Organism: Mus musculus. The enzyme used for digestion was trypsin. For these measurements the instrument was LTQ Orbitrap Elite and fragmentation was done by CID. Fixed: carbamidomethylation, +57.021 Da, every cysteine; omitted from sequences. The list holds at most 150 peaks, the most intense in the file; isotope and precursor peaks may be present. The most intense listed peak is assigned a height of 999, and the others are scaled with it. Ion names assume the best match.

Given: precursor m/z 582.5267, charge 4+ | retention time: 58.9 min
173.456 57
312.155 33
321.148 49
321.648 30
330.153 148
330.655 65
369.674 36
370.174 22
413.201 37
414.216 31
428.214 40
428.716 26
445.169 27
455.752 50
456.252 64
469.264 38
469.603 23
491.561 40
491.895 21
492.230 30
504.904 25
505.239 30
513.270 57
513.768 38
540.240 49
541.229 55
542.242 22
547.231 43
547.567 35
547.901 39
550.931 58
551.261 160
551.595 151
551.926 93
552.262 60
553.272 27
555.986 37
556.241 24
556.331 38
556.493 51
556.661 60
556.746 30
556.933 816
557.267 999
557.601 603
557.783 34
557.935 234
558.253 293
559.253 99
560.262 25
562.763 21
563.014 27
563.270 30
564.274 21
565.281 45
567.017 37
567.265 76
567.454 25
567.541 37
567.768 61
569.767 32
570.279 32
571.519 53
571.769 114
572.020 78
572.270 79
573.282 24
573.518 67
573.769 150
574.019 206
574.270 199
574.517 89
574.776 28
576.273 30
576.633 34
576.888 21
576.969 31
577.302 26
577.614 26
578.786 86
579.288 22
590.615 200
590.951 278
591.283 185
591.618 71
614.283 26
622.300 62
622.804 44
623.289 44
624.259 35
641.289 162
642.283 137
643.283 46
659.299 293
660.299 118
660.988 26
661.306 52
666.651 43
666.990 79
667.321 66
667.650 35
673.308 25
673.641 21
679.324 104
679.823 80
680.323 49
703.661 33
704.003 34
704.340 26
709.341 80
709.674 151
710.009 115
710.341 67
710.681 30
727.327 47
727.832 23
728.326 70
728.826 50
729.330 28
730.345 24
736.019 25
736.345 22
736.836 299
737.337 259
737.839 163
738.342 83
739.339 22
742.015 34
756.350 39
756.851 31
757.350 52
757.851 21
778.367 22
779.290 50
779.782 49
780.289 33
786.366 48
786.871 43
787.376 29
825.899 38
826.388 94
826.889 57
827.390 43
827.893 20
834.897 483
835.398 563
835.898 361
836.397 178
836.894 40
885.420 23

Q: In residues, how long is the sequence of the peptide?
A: 20 residues in total.

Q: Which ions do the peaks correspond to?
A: 455.752 y7++ | 513.270 y8++ | 578.786 y9++ | 622.300 y10++ | 679.324 y11++ | 736.836 y12++ | 491.561 y12+++ | 786.366 y13++ | 834.897 y14++ | 556.933 y14+++ | 885.420 y15++ | 590.615 y15+++ | 666.651 y17+++ | 709.341 y18+++ | 445.169 b4 | 558.253 b5 | 659.299 b6 | 756.350 b7 | 570.279 y9-NH3++ | 728.326 y12-NH3++ | 825.899 y14-H2O++ | 826.388 y14-NH3++ | 540.240 b5-H2O | 541.229 b5-NH3 | 641.289 b6-H2O | 312.155 int PVD | 413.201 int TPVD | 491.895 y12+++ M+1 | 492.230 y12+++ M+2 | 513.768 y8++ M+1 | 557.267 y14+++ M+1 | 557.601 y14+++ M+2 | 557.935 y14+++ M+3 | 559.253 b5 M+1 | 579.288 y9++ M+1 | 590.951 y15+++ M+1 | 591.283 y15+++ M+2 | 591.618 y15+++ M+3 | 622.804 y10++ M+1 | 660.299 b6 M+1 | 661.306 b6 M+2 | 666.990 y17+++ M+1 | 667.321 y17+++ M+2 | 667.650 y17+++ M+3 | 679.823 y11++ M+1 | 680.323 y11++ M+2 | 709.674 y18+++ M+1 | 710.009 y18+++ M+2 | 710.341 y18+++ M+3 | 728.826 y12-NH3++ M+1 | 729.330 y12-NH3++ M+2 | 737.337 y12++ M+1 | 737.839 y12++ M+2 | 738.342 y12++ M+3 | 786.871 y13++ M+1 | 787.376 y13++ M+2 | 826.889 y14-NH3++ M+1 | 827.390 y14-NH3++ M+2 | 827.893 y14-NH3++ M+3 | 835.398 y14++ M+1 | 835.898 y14++ M+2 | 836.397 y14++ M+3

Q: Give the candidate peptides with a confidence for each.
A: {"NSQDITPVDNSMDSNIHQRR": "99%"}

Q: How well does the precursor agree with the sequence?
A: With a calculated m/z of 582.5253, the error comes to +2.4 ppm.

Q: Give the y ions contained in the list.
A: y7, y8, y9, y10, y11, y12, y13, y14, y15, y17 and y18.

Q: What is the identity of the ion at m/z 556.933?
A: Identity of m/z 556.933: y14+++ - the last 14 residues (PVDNSMDSNIHQRR), charge 3+.